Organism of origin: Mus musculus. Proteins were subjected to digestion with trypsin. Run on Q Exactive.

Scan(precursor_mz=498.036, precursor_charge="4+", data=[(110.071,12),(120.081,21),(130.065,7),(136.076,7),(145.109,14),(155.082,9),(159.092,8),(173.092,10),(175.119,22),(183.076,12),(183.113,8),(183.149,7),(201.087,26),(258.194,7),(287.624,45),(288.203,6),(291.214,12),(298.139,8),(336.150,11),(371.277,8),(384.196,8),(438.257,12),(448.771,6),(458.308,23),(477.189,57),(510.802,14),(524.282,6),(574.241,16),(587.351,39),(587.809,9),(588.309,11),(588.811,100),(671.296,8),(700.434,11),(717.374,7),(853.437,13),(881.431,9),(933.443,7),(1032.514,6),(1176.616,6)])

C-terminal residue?
Arginine, i.e. R.

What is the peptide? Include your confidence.
(itraq4)-VTK(itraq4)EEWDIIEGLIR
Certainty: 99%

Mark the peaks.
145.109 [cleaved tag], 159.092 [Imm-W], 175.119 [y1+], 288.203 [y2+], 438.257 [b5++], 458.308 [y4+], 587.351 [y5+], 588.811 [b7++], 700.434 [y6+], 1176.616 [b7+]

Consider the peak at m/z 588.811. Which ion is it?
That peak, m/z 588.811, is b7++: the first 7 residues (VTKEEWD), charge 2+.

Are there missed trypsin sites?
n = 1; after K3.